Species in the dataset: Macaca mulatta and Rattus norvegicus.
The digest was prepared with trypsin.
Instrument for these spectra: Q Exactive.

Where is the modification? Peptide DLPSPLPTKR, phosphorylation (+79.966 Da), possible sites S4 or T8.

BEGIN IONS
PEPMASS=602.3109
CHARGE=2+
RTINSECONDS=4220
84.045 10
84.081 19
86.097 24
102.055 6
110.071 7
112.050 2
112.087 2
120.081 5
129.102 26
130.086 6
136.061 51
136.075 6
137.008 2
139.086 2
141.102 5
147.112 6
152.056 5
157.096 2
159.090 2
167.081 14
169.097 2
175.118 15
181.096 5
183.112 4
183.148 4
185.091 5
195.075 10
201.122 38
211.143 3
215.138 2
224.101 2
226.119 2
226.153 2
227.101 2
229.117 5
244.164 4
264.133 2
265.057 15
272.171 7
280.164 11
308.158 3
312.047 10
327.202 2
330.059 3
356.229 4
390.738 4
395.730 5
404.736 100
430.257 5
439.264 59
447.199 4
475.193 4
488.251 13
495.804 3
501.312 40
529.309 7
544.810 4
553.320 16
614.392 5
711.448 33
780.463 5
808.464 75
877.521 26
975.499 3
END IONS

Agreement with y4 at 501.312, y5 at 614.392 and y6 at 711.448 is found for S4 but not for T8. S4 carries the modification: DLPS(ph)PLPTKR.

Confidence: 99%
Peak labels:
84.081 → Imm-K-NH3
86.097 → Imm-L/I
112.087 → Imm-R-NH3
175.118 → y1
201.122 → a2
229.117 → b2
308.158 → b3-H2O
327.202 → internal-PTK
356.229 → y6(2+)
390.738 → y7-H3PO4(2+)
439.264 → y8-H3PO4(2+)
475.193 → internal-LPS(ph)P
488.251 → y8(2+)
495.804 → y9-H3PO4(2+)
501.312 → y4
553.320 → precursor-H3PO4(2+)
614.392 → y5
711.448 → y6
780.463 → y7-H3PO4
877.521 → y8-H3PO4
975.499 → y8